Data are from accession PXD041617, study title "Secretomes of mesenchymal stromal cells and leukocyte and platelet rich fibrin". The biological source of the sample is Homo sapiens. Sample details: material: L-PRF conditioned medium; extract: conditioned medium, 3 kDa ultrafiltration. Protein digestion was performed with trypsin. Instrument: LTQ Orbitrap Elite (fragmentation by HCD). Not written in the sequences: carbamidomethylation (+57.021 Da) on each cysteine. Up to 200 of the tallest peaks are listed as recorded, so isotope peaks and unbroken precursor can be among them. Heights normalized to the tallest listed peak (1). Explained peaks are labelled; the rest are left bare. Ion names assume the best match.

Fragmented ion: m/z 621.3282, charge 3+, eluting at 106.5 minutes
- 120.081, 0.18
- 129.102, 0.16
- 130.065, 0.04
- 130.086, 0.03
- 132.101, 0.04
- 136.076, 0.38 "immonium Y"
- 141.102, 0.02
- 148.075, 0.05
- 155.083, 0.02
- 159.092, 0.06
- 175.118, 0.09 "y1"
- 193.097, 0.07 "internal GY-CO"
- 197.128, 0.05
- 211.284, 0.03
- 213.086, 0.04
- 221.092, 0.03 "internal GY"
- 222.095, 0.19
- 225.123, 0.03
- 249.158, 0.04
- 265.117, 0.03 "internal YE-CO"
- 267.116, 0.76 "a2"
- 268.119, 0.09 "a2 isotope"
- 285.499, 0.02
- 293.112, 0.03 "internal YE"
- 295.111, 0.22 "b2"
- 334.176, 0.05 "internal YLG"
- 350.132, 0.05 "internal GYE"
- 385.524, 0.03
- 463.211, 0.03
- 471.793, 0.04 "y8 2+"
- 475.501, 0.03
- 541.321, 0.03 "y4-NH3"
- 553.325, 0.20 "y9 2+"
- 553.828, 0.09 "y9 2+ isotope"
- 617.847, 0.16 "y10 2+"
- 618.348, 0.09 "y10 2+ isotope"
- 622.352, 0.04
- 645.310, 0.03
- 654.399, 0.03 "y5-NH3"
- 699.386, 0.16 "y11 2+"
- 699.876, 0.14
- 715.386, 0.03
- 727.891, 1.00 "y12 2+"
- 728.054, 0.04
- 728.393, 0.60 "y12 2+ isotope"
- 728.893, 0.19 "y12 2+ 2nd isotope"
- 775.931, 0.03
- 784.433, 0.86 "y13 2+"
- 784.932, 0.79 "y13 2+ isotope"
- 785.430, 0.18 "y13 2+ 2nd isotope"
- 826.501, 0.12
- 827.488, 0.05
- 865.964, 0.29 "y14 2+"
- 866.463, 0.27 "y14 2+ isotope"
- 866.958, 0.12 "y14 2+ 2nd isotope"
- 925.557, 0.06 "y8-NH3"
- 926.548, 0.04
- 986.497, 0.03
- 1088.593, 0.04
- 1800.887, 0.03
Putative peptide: MYLGYEYVTAIRNLR (almost certain)
Mods: none | Precursor error: +3.8 ppm | Source protein: Serotransferrin (TF, P02787) | Neutral mass: 1860.963 Da | Order taken from the database: V8-L14